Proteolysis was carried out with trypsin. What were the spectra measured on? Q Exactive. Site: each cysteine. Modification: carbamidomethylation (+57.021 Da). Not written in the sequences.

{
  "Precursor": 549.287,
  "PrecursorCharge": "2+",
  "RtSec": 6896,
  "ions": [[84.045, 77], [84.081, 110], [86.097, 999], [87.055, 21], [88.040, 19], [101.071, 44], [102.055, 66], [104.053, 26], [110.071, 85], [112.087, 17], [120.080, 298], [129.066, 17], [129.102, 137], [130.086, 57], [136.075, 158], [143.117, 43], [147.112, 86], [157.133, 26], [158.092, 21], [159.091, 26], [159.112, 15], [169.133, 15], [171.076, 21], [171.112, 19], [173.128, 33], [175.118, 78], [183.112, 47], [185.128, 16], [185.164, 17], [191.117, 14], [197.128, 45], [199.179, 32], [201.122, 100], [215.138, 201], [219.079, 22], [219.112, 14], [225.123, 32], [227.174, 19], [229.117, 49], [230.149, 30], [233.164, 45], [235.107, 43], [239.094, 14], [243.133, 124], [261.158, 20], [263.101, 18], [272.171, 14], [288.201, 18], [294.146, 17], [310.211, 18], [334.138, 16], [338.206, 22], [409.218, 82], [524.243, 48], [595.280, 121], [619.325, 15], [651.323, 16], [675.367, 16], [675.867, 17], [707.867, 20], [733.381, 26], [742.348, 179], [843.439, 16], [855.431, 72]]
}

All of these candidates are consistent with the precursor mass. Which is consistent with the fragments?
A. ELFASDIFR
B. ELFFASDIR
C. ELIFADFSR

Choose C, ELIFADFSR. The counts of b and y ions that match are 3 for A, 4 for B and 7 for C.

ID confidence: very high
Matched peaks: {"86.097": "Imm-L/I", "120.080": "Imm-F", "215.138": "a2", "742.348": "y6", "243.133": "b2", "595.280": "y5", "409.218": "y3", "175.118": "y1", "84.045": "Imm-E-H2O", "855.431": "y7", "102.055": "a1", "524.243": "y4", "233.164": "int IF-CO", "235.107": "int FS", "225.123": "b2-H2O", "199.179": "int LI-CO", "338.206": "b3-H2O", "158.092": "y1-NH3", "261.158": "int IF", "88.040": "Imm-D", "227.174": "int LI", "263.101": "int DF", "112.087": "Imm-R-NH3", "334.138": "int FAD", "219.112": "int FA", "191.117": "int FA-CO"}